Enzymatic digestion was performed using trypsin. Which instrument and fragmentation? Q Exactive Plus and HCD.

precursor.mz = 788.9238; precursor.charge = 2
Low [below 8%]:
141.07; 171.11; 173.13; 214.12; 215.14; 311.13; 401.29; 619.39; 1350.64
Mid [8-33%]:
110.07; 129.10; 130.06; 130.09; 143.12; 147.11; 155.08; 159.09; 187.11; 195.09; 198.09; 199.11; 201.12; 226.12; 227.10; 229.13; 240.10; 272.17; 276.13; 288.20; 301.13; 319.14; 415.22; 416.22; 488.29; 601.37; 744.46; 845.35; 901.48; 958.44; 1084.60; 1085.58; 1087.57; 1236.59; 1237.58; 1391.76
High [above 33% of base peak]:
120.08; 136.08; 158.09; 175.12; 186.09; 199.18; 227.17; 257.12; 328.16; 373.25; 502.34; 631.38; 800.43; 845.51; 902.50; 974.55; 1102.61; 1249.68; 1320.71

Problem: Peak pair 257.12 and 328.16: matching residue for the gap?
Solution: Peak-to-peak difference 71.04; matches alanine (A), residue mass 71.04.

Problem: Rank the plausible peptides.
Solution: {"NAAAFQETLETLIR": "almost certain, 99%"}

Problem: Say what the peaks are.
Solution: 120.08 [imm. F]; 158.09 [a2]; 175.12 [y1]; 186.09 [b2]; 199.18 [LI-CO internal]; 214.12 [AAA internal]; 215.14 [TL internal]; 227.17 [LI internal]; 229.13 [a3]; 240.10 [b3-NH3]; 257.12 [b3]; 276.13 [FQ internal]; 288.20 [y2]; 311.13 [b4-NH3]; 328.16 [b4]; 401.29 [y3]; 502.34 [y4]; 631.38 [y5]; 744.46 [y6]; 845.51 [y7]; 974.55 [y8]; 1084.60 [y9-H2O]; 1085.58 [y9-NH3]; 1102.61 [y9]; 1249.68 [y10]; 1320.71 [y11]; 1391.76 [y12]

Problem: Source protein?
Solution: Glypican-5 (Gpc5, Q8CAL5), residues 103 to 116.

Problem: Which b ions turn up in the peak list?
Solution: b2, b3 and b4.